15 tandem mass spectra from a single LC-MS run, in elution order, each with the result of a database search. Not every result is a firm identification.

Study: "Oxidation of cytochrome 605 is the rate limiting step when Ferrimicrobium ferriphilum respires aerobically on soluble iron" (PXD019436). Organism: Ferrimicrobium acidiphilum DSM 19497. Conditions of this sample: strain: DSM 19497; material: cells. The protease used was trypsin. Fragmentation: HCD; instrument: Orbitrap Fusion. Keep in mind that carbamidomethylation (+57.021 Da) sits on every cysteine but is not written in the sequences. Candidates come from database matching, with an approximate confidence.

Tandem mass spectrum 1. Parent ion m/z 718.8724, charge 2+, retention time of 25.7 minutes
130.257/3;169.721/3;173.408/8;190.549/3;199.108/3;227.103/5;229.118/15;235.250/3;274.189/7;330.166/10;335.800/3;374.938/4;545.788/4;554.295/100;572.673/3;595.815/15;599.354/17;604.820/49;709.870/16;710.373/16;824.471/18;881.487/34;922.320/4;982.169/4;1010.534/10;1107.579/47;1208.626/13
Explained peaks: 274.189 (y2 +VR), 599.354 (y5 +PVE), 824.471 (y7 +PQ), 881.487 (y8 +G), 1010.534 (y9 +E), 1107.579 (y10 +P), 554.295 (y10(2+)), 1208.626 (y11 +T), 604.820 (y11(2+)), 229.118 (b2 +VE), 330.166 (b3 +T), 545.788 (y10-NH3(2+)), 595.815 (y11-H2O(2+)), 709.870 (precursor-H2O(2+)), 710.373 (precursor-NH3(2+)), 199.108 (int TP), 227.103 (int PE)
Top hit: VETPEGPQPVEVR, 99%
Protein match: Uncharacterized protein (FEAC_01460, A0A0D8FYK0)
Position in protein: 42-54
Species: Ferrimicrobium acidiphilum
Observed mass: 1435.730 Da
Order not shown by the fragments: V1-E2, P7-Q8, P9-E11, V12-R13

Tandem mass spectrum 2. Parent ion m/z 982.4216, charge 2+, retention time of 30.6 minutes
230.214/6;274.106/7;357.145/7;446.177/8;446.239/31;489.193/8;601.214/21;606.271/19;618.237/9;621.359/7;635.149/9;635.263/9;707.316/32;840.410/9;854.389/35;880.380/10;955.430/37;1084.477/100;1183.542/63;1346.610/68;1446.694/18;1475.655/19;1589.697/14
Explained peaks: 446.239 (y4), 606.271 (y5 +C), 707.316 (y6 +T), 854.389 (y7 +F), 955.430 (y8 +T), 1084.477 (y9 +E), 1183.542 (y10 +V), 1346.610 (y11 +Y), 1475.655 (y12 +E), 1589.697 (y13 +N), 489.193 (b5), 618.237 (b6 +E), 880.380 (b8 +YV), 357.145 (b4-H2O), 601.214 (b6-NH3), 274.106 (int GSQ[+0.9840])
Top hit: TGSQ[+0.9840]NEYVETFTCPSSR, 90%
Protein match: DUF4232 domain-containing protein (FEAC_09000, A0A0D8FWI2)
Position in protein: 98-114
Species: Ferrimicrobium acidiphilum
Observed mass: 1962.829 Da
Order not shown by the fragments: T1-Q4, P14-R17

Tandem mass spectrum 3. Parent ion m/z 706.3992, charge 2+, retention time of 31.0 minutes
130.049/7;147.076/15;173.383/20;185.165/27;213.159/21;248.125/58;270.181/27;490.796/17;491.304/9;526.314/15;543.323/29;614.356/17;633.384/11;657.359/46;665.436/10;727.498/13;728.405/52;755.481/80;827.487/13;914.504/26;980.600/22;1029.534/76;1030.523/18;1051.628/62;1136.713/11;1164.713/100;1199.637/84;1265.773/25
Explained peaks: 543.323 (y5), 614.356 (y6 +A), 728.405 (y7 +N), 914.504 (y9 +SV), 1029.534 (y10 +D), 1199.637 (y12 +GI), 213.159 (b2 +IV), 270.181 (b3 +G), 185.165 (a2)
Top hit: IVGIDSVNAPLSAR, 99%
Protein match: Acrylyl-CoA reductase AcuI (acuI, A0A0D8FSF4)
Position in protein: 268-281
Species: Ferrimicrobium acidiphilum
Observed mass: 1410.784 Da
Order not shown by the fragments: I1-V2, S6-V7, P10-R14

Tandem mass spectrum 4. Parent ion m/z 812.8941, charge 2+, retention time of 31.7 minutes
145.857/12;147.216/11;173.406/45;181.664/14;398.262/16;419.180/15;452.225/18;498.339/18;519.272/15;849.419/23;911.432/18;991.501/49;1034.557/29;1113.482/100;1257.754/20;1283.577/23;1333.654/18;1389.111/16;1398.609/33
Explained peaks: 911.432 (y8), 1113.482 (y10 +SD), 1283.577 (y12 +GI), 1398.609 (y13 +D)
Top hit: LIDGISDVQ[+0.9840]NYSSGR, 45% or LIDGISDVQN[+0.9840]YSSGR, 40% or something unlisted, 15%
Positional isomers that this scan does not fully resolve.
Protein match: DNA topoisomerase (ATP-hydrolyzing) (gyrA, A0A0D8FTI6)
Position in protein: 289-303
Species: Ferrimicrobium acidiphilum
Observed mass: 1623.774 Da

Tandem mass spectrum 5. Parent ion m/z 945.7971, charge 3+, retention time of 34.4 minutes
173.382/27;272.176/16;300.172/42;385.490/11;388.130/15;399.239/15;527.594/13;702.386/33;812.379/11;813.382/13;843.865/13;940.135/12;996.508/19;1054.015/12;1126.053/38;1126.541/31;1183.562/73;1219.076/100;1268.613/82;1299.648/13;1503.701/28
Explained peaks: 812.379 (y16(2+)), 996.508 (y20(2+)), 1054.015 (y21(2+) +D), 1126.053 (y23(2+) +GS), 1183.562 (y24(2+) +N[+0.9840]), 1219.076 (y25(2+) +A), 1268.613 (y26(2+) +V), 300.172 (b2 +WL), 399.239 (b3 +V), 272.176 (a2), 940.135 (precursor-NH3(3+))
Top hit: WLVAN[+0.9840]GSDGLVVTGSTGESGTLSDAERR, 85% or something unlisted, 15%
Protein match: 4-hydroxy-tetrahydrodipicolinate synthase (dapA1, A0A0D8FWS0)
Position in protein: 33-60
Species: Ferrimicrobium acidiphilum
Observed mass: 2834.369 Da
Order not shown by the fragments: W1-L2, G6-S7, G9-V12, T13-R28

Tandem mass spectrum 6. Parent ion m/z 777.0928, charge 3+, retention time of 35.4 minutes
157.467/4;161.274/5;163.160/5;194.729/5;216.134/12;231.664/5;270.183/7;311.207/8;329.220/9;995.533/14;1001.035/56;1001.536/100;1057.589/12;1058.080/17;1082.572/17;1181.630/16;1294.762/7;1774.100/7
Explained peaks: 995.533 (y8), 1082.572 (y9 +S), 1181.630 (y10 +V), 1001.035 (y18(2+)), 1057.589 (y19(2+) +L), 216.134 (b2 +SK), 329.220 (b3 +L), 311.207 (b3-H2O), 1001.536 (y18(2+) isotope)
Top hit: SKLPGVSTQHIVSPGVYQLYR, 90%
Protein match: Membrane transport protein mmpL8 (mmpL8, A0A0D8FY34)
Position in protein: 485-505
Species: Ferrimicrobium acidiphilum
Observed mass: 2328.257 Da
Order not shown by the fragments: S1-K2, P4-I11, P14-R21

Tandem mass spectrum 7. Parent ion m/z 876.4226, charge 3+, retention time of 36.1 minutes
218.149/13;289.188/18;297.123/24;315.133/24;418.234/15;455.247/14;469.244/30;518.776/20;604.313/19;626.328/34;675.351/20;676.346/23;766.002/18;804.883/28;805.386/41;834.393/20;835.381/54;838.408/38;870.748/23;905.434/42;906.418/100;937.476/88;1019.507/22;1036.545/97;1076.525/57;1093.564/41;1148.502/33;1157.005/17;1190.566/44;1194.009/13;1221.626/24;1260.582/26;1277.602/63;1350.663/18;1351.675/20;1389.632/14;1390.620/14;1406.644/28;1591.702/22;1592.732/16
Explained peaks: 218.149 (y2 +AK), 289.188 (y3 +A), 418.234 (y4 +Q[+0.9840]), 604.313 (y5 +W), 675.351 (y6 +A), 835.381 (y7 +C), 906.418 (y8 +A), 1019.507 (y9 +L), 1076.525 (y10 +G), 1190.566 (y11 +N), 1277.602 (y12 +S), 1406.644 (y13 +E), 1591.702 (y15 +GQ), 626.328 (b6), 838.408 (b8 +PD), 937.476 (b9 +V), 469.244 (b9(2+)), 1036.545 (b10 +V), 518.776 (b10(2+)), 1093.564 (b11 +G), 1221.626 (b12 +Q), 1350.663 (b13 +E), 804.883 (b16(2+) +SNG), 1260.582 (y12-NH3), 1389.632 (y13-NH3), 870.748 (precursor-NH3(3+)), 297.123 (int GQE-H2O), 315.133 (int GQE), 805.386 (b16(2+) isotope), 1351.675 (b13 isotope)
Top hit: DSGRPLPDVVGQESNGLACAWQ[+0.9840]AAK, 99%
Protein match: Periplasmic binding protein domain-containing protein (FEAC_28220, A0A0D8FQN3)
Position in protein: 286-310
Species: Ferrimicrobium acidiphilum
Observed mass: 2626.246 Da
Order not shown by the fragments: D1-L6, P7-D8, A24-K25

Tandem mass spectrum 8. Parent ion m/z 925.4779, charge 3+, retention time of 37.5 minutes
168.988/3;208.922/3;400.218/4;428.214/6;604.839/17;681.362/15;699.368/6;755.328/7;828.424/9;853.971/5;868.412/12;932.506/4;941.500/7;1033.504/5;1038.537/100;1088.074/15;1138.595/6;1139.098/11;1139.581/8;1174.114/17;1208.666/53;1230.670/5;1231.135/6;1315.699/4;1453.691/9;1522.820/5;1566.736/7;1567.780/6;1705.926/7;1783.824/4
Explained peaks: 828.424 (y8), 941.500 (y9 +I), 1208.666 (y12 +PGI), 604.839 (y12(2+)), 1705.926 (y17), 932.506 (y19(2+) +AS), 1038.537 (y21(2+) +PD), 1088.074 (y22(2+) +V), 1138.595 (y23(2+) +T), 1174.114 (y24(2+) +A), 1230.670 (y25(2+) +I), 428.214 (b5), 699.368 (b8 +ATV), 1453.691 (b16), 681.362 (b8-H2O), 400.218 (a5), 1139.098 (y23(2+) isotope)
Top hit: GAN[+0.9840]AIATVPDASPSAELPGIISATQ[+0.9840]HGVK, 85% or something unlisted, 15%
Protein match: Periplasmic binding protein domain-containing protein (FEAC_28220, A0A0D8FQN3)
Position in protein: 127-155
Species: Ferrimicrobium acidiphilum
Observed mass: 2773.412 Da
Order not shown by the fragments: G1-A4, P9-D10, A11-S12, P13-E16, P18-I20, S22-K29

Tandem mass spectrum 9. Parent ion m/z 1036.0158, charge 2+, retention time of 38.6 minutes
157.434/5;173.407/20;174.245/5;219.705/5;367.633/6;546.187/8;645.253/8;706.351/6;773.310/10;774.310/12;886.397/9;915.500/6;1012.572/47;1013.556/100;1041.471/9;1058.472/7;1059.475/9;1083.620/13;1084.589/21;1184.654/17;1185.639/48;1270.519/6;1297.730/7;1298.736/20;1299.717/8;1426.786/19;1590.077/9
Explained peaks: 1013.556 (y9), 1084.589 (y10 +A), 1185.639 (y11 +T), 1298.736 (y12 +I), 1426.786 (y13 +Q), 645.253 (b5), 773.310 (b6 +Q), 886.397 (b7 +I), 1058.472 (b9 +TA), 546.187 (int DEDW)
Top hit: VDEDWQITAPPN[+0.9840]TLTELK, 70% or something unlisted, 30%
Observed mass: 2070.017 Da

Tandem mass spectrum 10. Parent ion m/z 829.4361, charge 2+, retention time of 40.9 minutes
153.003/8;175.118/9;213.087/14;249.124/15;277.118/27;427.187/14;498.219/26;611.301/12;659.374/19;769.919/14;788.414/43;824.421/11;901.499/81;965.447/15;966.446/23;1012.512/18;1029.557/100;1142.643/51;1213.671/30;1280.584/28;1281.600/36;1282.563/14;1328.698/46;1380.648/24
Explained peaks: 175.118 (y1 +R), 659.374 (y5), 788.414 (y6 +E), 901.499 (y7 +L), 1029.557 (y8 +Q), 1142.643 (y9 +L), 1213.671 (y10 +A), 1328.698 (y11 +D), 213.087 (b2-H2O), 427.187 (b4-H2O), 498.219 (b5-H2O), 611.301 (b6-H2O)
Top hit: Q[+0.9840]TVDALQLEIQ[+0.9840]ELR, 98%
Protein match: AAA ATPase forming ring-shaped complexes (mpa, A0A0D8FXC0)
Position in protein: 18-31
Species: Ferrimicrobium acidiphilum
Observed mass: 1656.858 Da
Order not shown by the fragments: Q1-V3, I10-L13

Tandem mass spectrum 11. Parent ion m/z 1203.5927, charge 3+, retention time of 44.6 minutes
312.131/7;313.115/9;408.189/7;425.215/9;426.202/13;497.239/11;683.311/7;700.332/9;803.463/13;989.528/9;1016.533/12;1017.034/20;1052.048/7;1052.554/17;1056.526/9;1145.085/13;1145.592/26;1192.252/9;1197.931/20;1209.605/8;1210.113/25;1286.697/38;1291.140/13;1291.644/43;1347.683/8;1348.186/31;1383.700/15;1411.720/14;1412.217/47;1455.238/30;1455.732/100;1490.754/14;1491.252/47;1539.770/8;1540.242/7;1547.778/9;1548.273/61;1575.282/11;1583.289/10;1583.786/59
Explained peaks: 803.463 (y8), 989.528 (y10 +AD), 1286.697 (y13 +PTV), 1016.533 (y20(2+)), 1052.048 (y21(2+) +A), 1145.085 (y22(2+) +W), 1209.605 (y23(2+) +E), 1291.140 (y24(2+) +Y), 1347.683 (y25(2+) +L), 1411.720 (y27(2+) +GA), 1455.238 (y28(2+) +S), 1490.754 (y29(2+) +A), 1547.778 (y30(2+) +N), 1583.289 (y31(2+) +A), 700.332 (b8), 313.115 (b4-H2O), 426.202 (b5-H2O), 497.239 (b6-H2O), 683.311 (b8-NH3), 1197.931 (precursor-NH3(3+)), 1017.034 (y20(2+) isotope), 1052.554 (y21(2+) isotope), 1145.592 (y22(2+) isotope), 1412.217 (y27(2+) isotope), 1455.732 (y28(2+) isotope), 1491.252 (y29(2+) isotope)
Top hit: AN[+0.9840]GSIANASGALYEWAGGYAFHLPTVADAGKIEASK, 60% or ANGSIAN[+0.9840]ASGALYEWAGGYAFHLPTVADAGKIEASK, 25% or something unlisted, 15%
Positional isomers that this scan does not fully resolve.
Protein match: Uncharacterized protein (FEAC_09450, A0A0D8FVC6)
Position in protein: 639-674
Species: Ferrimicrobium acidiphilum
Observed mass: 3607.756 Da

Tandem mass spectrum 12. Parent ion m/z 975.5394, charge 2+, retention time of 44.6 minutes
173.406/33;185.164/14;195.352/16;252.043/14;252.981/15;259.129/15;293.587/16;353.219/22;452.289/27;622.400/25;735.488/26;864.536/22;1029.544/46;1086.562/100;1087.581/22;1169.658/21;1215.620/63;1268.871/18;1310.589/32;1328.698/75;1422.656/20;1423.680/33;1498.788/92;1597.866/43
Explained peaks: 1029.544 (y9), 1086.562 (y10 +G), 1215.620 (y11 +E), 1328.698 (y12 +I), 1498.788 (y14 +GI), 1597.866 (y15 +V), 353.219 (b4), 452.289 (b5 +V), 622.400 (b7 +GI), 735.488 (b8 +I)
Top hit: GPVVVGIIEGPAQ[+0.9840]VVEMVR, 75% or something unlisted, 25%
Observed mass: 1949.064 Da

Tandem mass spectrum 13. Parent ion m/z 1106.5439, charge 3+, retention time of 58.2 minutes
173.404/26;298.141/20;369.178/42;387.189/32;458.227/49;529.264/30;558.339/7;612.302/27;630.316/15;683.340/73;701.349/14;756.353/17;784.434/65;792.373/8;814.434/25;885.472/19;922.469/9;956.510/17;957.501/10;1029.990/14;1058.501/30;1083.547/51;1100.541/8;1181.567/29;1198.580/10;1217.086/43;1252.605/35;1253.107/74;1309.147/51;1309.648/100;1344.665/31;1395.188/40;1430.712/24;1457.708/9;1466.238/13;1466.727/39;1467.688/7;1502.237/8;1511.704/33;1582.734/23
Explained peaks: 558.339 (y5), 784.434 (y7 +PE), 1083.547 (y10 +PSD), 1198.580 (y11 +D), 1511.704 (y14 +PTD), 756.353 (y14(2+)), 1582.734 (y15 +A), 1029.990 (y19(2+)), 1058.501 (y20(2+) +G), 1181.567 (y22(2+) +FV), 1217.086 (y23(2+) +A), 1252.605 (y24(2+) +A), 1309.147 (y25(2+) +I), 1344.665 (y26(2+) +A), 1395.188 (y27(2+) +T), 1430.712 (y28(2+) +A), 1466.238 (y29(2+) +A), 387.189 (b4), 458.227 (b5 +A), 529.264 (b6 +A), 630.316 (b7 +T), 701.349 (b8 +A), 814.434 (b9 +I), 885.472 (b10 +A), 956.510 (b11 +A), 1457.708 (y29-NH3(2+)), 298.141 (b3-H2O), 369.178 (b4-H2O), 612.302 (b7-H2O), 683.340 (b8-H2O), 1100.541 (precursor-H2O(3+)), 1253.107 (y24(2+) isotope), 1309.648 (y25(2+) isotope)
Top hit: [+27.9949]-SLSAAATAIAAFVGFTEVAPTDDPSDPEGTKPR, 85% or something unlisted, 15%
Protein match: Phage tail sheath protein (FEAC_28460, A0A0D8FR14)
Position in protein: 20-52
Species: Ferrimicrobium acidiphilum
Observed mass: 3316.610 Da
Order not shown by the fragments: S1-A4, F12-V13, F15-V18, P20-D22, P24-D26, P27-E28, G29-R33

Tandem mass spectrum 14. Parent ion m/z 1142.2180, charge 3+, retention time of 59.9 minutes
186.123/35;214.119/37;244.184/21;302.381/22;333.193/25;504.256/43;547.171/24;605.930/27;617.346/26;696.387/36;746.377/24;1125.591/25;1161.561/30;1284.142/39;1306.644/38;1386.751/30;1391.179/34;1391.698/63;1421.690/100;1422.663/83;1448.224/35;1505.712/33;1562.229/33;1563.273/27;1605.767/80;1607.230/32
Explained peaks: 333.193 (y2 +WK), 504.256 (y4 +GN), 617.346 (y5 +L), 746.377 (y6 +E), 1306.644 (y11), 1421.690 (y12 +N[+0.9840]), 1391.179 (y24(2+)), 1605.767 (y28(2+)), 214.119 (b2 +NV), 1161.561 (b10), 186.123 (a2)
Top hit: NVSNDLSQFRPLTTNDTVN[+0.9840]GQDLFELGNWK at M+1, 80% or something unlisted, 20%
Observed mass: 3423.632 Da (M+1 peak)

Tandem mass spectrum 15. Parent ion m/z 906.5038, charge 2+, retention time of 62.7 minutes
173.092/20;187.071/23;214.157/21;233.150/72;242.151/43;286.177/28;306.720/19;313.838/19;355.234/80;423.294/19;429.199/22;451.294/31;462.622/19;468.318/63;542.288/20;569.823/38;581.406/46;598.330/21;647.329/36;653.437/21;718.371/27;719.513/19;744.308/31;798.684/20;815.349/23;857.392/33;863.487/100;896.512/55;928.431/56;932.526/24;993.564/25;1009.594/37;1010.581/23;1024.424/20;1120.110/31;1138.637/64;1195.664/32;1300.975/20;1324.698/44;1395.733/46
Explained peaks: 233.150 (y2 +TL), 242.151 (b2 +QL), 355.234 (b3 +L), 468.318 (b4 +I), 581.406 (b5 +I), 896.512 (b8 +AED), 1009.594 (b9 +L), 1138.637 (b10 +E), 1195.664 (b11 +G), 1324.698 (b12 +E), 1395.733 (b13 +A), 286.177 (y3-H2O), 451.294 (b4-NH3), 214.157 (a2), 173.092 (int AT), 187.071 (int EG), 429.199 (int IAED)
Top hit: QLLIIAEDLEGEALATL, 99%
Protein match: Chaperonin GroEL (groEL2, A0A0D8FX83)
Position in protein: 244-260
Species: Ferrimicrobium acidiphilum
Observed mass: 1810.993 Da
Order not shown by the fragments: Q1-L2, A6-D8, L14-A15, T16-L17